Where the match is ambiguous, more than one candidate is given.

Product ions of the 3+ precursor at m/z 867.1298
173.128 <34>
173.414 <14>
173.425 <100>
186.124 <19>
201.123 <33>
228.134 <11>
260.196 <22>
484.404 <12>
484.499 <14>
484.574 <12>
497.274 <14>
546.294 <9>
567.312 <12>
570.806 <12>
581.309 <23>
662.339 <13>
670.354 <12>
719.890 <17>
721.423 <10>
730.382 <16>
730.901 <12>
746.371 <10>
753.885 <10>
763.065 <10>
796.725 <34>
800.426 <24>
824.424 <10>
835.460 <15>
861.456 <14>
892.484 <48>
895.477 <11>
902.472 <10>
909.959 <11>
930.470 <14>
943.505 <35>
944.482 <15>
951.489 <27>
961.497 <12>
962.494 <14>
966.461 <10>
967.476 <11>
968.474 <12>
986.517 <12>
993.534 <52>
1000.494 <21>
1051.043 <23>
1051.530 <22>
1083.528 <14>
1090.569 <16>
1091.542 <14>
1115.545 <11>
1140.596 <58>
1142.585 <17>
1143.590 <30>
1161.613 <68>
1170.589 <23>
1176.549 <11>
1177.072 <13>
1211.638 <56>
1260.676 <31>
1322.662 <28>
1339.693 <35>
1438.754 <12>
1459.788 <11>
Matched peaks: b11 = 1161.613 | y10 = 1140.596 | y11 = 1211.638 | y9 = 993.534 | y8 = 892.484 | b9 = 943.505 | y12 = 1339.693 | a2 = 173.128 | b2 = 201.123 | b12 = 1260.676 | y21 2+ = 1143.590 | y12-NH3 = 1322.662 | y22 3+ = 800.426 | b11 2+ = 581.309 | b22 2+ = 1170.589 | y19 2+ = 1051.043 | y2 = 260.196 | GK internal = 186.124 | y13 2+ = 719.890 | b14 2+ = 730.382 | b10 = 1090.569 | y7 = 835.460 | prec-NH3 3+ = 861.456 | y9 2+ = 497.274 | y13 = 1438.754 | y18 2+ = 986.517 | y12 2+ = 670.354 | y10 2+ = 570.806 | b14 = 1459.788 | VQ internal = 228.134 | y6 = 721.423
Likeliest peptide: SLIGKEISDFAVQAFTGNGFKEIK (confidence 99%)
Modified residues: none
Molecular formula: C119H187N29O36
Calculated monoisotopic mass: 2598.3694 Da
Explained intensity: 60%
Backbone bonds with an ion: 15 of 23
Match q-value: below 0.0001
Protein match: Alkyl hydroperoxide reductase C (ahpC, A0ABV1DC59)
Location: 2-25

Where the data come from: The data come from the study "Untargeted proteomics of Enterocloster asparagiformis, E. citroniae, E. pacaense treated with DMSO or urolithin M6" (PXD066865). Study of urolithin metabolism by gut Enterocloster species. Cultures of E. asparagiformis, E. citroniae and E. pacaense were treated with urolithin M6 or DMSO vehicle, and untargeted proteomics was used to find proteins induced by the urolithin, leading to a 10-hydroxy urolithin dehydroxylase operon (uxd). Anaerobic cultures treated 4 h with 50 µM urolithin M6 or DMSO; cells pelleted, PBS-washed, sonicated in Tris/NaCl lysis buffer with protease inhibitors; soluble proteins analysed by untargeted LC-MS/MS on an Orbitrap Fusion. Proteins were proteolysed with trypsin. Spectrometer: Orbitrap Fusion.